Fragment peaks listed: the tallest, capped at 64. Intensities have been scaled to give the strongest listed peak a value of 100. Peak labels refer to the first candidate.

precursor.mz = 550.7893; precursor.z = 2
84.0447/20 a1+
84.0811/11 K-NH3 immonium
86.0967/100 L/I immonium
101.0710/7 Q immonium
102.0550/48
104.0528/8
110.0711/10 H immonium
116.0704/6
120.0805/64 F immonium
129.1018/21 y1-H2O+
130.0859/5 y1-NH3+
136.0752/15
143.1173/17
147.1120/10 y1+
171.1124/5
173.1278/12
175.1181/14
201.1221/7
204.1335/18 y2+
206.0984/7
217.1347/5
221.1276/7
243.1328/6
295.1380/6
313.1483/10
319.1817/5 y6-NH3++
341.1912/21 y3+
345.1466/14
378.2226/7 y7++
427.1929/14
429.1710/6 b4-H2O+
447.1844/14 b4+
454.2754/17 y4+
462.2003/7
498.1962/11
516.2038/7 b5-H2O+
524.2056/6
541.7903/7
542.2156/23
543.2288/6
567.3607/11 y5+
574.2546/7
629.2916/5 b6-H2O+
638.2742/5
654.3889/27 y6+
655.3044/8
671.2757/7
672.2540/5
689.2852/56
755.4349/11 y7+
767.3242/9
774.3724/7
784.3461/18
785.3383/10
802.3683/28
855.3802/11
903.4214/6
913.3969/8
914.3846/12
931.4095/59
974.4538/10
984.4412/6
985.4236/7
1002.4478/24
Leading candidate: (-17.03)-QSFTSIIHGK
Match confidence: 99%
PTMs: cyclisation to pyroglutamate on the N-terminus
Monoisotopic mass: 1099.5662 Da
Explained intensity: 41%
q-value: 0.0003
Residues whose order the peaks leave open: Q1-F3

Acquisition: Sample conditions: organism: Synechococcus; treatment: cyanophage infection. Protease used: trypsin. Spectra were recorded on Q Exactive using HCD fragmentation.